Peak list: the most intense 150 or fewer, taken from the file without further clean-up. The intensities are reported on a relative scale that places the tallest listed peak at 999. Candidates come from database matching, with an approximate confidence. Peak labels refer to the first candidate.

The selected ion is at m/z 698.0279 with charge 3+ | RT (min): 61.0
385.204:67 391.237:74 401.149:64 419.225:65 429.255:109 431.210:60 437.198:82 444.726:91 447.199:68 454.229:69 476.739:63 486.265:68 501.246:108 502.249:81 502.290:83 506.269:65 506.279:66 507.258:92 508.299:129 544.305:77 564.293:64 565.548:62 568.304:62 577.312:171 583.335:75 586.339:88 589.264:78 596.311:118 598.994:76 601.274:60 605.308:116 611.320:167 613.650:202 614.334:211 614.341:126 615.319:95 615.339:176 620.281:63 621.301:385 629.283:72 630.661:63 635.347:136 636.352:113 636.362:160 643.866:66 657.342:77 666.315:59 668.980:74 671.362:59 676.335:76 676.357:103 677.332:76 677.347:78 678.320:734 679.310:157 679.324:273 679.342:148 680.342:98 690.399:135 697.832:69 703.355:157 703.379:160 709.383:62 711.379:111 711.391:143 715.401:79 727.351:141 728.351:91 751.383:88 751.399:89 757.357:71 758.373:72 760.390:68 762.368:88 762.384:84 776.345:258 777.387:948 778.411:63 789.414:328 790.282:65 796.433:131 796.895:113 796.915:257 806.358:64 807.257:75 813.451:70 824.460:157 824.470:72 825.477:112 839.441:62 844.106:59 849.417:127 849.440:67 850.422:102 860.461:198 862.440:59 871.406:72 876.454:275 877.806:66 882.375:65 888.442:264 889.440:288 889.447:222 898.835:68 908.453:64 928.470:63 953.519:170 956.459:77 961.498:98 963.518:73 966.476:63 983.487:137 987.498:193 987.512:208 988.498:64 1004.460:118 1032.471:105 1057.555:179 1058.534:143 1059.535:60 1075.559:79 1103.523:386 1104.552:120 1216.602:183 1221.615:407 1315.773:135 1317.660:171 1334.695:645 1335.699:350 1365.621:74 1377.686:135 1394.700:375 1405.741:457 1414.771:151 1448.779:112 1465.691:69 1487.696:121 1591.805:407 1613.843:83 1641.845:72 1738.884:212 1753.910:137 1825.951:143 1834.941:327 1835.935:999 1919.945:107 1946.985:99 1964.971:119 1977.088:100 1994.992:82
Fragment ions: {"621.301": "y5", "678.320": "y6", "777.387": "y7", "876.454": "y8", "1104.552": "y10", "776.345": "b6", "889.440": "b7", "1103.523": "b9", "1216.602": "b10", "1414.771": "b12", "486.265": "y9-H2O++", "778.411": "y14-H2O++", "871.406": "b7-H2O", "679.324": "y6 isotope"}
Best candidate: FLEEEQLVDLVVGPDAYR
Match probability: 90%
Mass error: +4.5 ppm | Matched intensity: 19% | Bond coverage: 8 of 17 | From protein: tRNA-2-methylthio-N(6)-dimethylallyladenosine synthase (miaB, A0A3M7LDP1) | Location: 113-130 | Neutral mass: 2091.062 Da

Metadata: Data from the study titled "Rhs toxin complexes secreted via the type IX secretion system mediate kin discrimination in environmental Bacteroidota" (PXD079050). Source species: Chryseobacterium nematophagum. Sample conditions: material: culture supernatant (secreted proteins); time: overnight culture; extract: TCA precipitation. The protease here was trypsin. The instrument in this experiment was timsTOF HT.